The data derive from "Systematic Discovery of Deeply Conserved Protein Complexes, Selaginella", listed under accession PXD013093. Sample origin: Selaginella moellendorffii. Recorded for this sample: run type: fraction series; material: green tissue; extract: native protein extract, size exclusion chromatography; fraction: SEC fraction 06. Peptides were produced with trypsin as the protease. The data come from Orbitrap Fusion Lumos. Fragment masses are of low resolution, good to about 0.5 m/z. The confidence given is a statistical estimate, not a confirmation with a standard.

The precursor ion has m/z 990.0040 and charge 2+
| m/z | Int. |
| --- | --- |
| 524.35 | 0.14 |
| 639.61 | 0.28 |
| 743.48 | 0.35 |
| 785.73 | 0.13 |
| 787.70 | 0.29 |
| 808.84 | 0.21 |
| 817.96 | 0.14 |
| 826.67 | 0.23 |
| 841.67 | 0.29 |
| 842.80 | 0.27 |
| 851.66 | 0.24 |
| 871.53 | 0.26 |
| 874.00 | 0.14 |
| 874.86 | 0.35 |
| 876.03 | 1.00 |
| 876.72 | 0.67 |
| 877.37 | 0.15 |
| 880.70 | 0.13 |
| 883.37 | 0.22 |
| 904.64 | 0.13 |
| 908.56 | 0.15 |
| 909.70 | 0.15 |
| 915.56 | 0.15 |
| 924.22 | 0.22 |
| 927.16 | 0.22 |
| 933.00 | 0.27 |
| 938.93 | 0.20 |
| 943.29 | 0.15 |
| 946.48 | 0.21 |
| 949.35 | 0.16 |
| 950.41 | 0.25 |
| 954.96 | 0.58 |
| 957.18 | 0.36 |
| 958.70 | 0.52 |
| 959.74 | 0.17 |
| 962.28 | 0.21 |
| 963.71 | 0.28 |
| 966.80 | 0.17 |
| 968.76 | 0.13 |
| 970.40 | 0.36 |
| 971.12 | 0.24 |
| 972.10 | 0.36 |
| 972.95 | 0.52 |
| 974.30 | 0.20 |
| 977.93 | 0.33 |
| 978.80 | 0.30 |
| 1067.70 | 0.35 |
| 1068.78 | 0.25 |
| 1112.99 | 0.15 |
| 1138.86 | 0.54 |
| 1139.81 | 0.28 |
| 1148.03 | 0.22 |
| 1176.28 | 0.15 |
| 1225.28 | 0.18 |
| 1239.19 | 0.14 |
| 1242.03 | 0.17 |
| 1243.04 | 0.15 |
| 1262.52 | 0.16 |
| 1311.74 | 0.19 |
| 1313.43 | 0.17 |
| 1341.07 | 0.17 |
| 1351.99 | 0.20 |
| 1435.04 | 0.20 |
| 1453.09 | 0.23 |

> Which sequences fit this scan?
TIIQATNVASEIVDTM[+15.9949]EK
Confidence: near certain, 99%
Close rivals: none found

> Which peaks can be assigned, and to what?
[(524.35, "y4"), (639.61, "y5"), (826.67, "y15++"), (841.67, "b8"), (851.66, "y7"), (883.37, "y16++"), (1067.70, "y9"), (1068.78, "y9 iso1"), (1138.86, "y10"), (1139.81, "y10 iso1"), (1341.07, "b13"), (1351.99, "y12")]

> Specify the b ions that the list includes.
b8 and b13.

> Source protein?
HMA domain-containing protein (SELMODRAFT_451468, D8RBZ2), residues 111 to 128.

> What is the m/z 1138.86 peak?
The peak at m/z 1138.86 is y10: the last 10 residues (ASEIVDTMEK), charge 1+.

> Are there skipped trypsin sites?
No missed cleavages.